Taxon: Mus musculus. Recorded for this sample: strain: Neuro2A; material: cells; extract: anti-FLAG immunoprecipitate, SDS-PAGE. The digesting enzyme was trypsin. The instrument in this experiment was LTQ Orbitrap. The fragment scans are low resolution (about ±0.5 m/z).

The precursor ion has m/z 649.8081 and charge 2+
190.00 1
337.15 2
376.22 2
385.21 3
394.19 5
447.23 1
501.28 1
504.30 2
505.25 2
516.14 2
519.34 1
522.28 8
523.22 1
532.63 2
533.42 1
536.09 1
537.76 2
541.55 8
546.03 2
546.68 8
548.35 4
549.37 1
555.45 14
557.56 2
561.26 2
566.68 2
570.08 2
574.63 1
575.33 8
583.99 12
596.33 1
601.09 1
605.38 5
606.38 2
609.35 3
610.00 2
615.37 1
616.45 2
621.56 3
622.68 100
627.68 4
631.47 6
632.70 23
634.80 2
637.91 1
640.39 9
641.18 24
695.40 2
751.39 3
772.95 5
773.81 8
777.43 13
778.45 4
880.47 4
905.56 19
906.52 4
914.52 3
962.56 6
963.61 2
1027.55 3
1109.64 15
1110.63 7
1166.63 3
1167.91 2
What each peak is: 337.15 y3, 376.22 y4-H2O, 385.21 b3, 394.19 y4, 522.28 y5, 523.22 y5 isotope, 548.35 b4, 549.37 b4 isotope, 555.45 b9++, 583.99 b10++, 631.47 b5-H2O, 641.18 precursor-H2O++, 751.39 y7, 777.43 b6, 778.45 b6 isotope, 905.56 b7, 906.52 b7 isotope, 914.52 y8, 962.56 b8, 963.61 b8 isotope, 1109.64 b9, 1110.63 b9 isotope, 1166.63 b10
First choice: IDRYTQQGFGN
Confidence in the match: 0.99
Could also be: nothing close
Modifications: none; Calculated monoisotopic mass: 1297.6051 Da; Error: -2.7 ppm; Bond coverage: 7 of 10; From protein: Monofunctional C1-tetrahydrofolate synthase, mitochondrial (Mthfd1l, Q3V3R1); Location: 891-901; Termini: one end was not made by the enzyme; Order taken from the database: I1-R3, T5-Q6